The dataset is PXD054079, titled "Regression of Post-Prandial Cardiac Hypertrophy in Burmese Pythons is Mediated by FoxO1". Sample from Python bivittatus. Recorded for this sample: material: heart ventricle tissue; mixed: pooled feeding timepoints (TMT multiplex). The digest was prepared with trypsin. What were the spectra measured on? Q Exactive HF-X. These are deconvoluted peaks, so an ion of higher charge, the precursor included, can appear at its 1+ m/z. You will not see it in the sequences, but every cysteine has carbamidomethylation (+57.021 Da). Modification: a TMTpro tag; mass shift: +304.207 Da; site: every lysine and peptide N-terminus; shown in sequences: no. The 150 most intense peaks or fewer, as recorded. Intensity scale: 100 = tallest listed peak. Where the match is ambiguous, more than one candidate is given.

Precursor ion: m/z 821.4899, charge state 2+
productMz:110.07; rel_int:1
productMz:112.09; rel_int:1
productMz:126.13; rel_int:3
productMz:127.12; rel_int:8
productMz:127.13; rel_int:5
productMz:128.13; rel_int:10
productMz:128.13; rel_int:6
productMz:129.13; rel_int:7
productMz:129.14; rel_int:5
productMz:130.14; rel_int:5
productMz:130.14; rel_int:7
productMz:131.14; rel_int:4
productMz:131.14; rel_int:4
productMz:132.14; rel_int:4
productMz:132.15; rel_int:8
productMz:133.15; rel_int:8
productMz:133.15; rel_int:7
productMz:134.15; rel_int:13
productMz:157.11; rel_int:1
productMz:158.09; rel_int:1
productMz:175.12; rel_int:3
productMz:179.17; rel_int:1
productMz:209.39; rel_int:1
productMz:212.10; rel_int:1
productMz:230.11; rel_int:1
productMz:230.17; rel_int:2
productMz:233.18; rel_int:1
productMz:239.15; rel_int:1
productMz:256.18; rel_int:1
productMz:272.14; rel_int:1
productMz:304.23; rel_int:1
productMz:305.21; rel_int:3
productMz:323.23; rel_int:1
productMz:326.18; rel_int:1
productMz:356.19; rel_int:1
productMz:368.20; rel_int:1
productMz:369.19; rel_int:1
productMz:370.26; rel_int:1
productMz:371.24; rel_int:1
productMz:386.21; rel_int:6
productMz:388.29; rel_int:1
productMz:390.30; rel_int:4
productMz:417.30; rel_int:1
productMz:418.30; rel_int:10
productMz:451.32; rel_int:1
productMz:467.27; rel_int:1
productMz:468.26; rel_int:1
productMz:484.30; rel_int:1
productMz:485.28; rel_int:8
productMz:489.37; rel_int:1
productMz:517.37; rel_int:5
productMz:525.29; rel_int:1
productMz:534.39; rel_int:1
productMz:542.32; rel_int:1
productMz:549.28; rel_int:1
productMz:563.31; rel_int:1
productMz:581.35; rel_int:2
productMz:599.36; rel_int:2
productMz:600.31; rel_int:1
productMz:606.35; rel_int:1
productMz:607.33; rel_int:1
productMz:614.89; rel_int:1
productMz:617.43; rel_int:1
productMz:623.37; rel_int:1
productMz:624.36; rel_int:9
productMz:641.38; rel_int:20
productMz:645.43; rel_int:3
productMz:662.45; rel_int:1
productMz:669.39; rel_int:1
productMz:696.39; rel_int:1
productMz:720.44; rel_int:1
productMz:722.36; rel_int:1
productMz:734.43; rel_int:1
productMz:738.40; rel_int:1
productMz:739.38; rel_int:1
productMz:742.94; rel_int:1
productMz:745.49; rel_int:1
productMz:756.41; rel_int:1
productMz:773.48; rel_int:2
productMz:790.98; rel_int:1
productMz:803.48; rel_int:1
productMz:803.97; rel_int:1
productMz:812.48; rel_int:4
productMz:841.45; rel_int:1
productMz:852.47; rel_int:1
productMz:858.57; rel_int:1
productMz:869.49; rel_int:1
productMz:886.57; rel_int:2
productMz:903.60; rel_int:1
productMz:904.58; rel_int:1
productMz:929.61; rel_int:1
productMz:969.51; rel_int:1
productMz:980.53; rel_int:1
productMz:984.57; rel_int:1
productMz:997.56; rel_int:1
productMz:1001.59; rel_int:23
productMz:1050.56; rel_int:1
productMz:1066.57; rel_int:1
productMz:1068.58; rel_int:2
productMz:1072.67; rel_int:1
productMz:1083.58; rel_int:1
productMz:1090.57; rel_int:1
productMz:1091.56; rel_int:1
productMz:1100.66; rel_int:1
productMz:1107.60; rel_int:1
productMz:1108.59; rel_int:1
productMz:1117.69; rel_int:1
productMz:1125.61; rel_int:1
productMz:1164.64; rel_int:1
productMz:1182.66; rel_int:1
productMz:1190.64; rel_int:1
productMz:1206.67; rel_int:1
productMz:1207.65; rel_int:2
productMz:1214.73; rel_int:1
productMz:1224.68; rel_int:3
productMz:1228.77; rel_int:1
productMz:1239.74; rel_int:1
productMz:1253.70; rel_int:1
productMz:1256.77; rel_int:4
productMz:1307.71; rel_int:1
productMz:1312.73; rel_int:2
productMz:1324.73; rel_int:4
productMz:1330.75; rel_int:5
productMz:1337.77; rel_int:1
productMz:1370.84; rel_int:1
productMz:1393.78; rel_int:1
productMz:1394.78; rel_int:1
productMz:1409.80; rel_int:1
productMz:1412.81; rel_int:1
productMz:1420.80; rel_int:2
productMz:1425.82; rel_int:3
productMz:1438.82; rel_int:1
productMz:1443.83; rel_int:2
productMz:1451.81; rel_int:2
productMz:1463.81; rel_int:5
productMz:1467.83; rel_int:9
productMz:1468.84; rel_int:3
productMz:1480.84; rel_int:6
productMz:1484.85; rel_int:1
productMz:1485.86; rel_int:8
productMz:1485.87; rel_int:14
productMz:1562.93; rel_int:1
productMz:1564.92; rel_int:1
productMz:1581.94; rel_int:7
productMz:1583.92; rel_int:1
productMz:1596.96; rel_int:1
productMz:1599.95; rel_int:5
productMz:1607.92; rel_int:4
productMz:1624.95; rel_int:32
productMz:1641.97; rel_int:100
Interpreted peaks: imm. R-NH3 (112.09) | tag reporter (126.13) | tag reporter (127.12) | tag reporter (127.13) | tag reporter (128.13) | tag reporter (128.13) | tag reporter (129.13) | tag reporter (129.14) | tag reporter (130.14) | tag reporter (130.14) | tag reporter (131.14) | tag reporter (131.14) | tag reporter (132.14) | tag reporter (132.15) | tag reporter (133.15) | tag reporter (133.15) | tag reporter (134.15) | y1-H2O (157.11) | y1-NH3 (158.09) | y1 (175.12) | y2-NH3 (272.14) | tag ion (305.21) | internal VQQ (356.19) | y3-H2O (368.20) | y3-NH3 (369.19) | y3 (386.21) | a1 (390.30) | b1 (418.30) | internal VRPN (467.27) | internal DVRP (468.26) | a2 (489.37) | b2 (517.37) | y4-NH3 (525.29) | y4 (542.32) | y9++ (563.31) | a3 (617.43) | y5-NH3 (624.36) | y5 (641.38) | b3 (645.43) | b10++ (734.43) | y6-H2O (738.40) | y6-NH3 (739.38) | a4 (745.49) | y6 (756.41) | b4 (773.48) | p-H2O++ (812.48) | y7-NH3 (852.47) | a5 (858.57) | y7 (869.49) | b5 (886.57) | y8-NH3 (980.53) | b6-NH3 (984.57) | y8 (997.56) | b6 (1001.59) | a7 (1072.67) | b7 (1100.66) | y9-H2O (1107.60) | y9-NH3 (1108.59) | y9 (1125.61) | y10-H2O (1206.67) | y10-NH3 (1207.65) | y10 (1224.68) | a8 (1228.77) | b8-NH3 (1239.74) | b8 (1256.77) | p (1641.97)
First choice: IVQQLDVRPNR (prob. 0.99)
Mods: only the fixed ones
Formula: C65[13C]7H125N21[15N]2O20
Precursor mass error: +0.3 ppm
Taxon: Python bivittatus
Precursor neutral mass: 1640.965 Da
Stretches of unproven order: P9-N10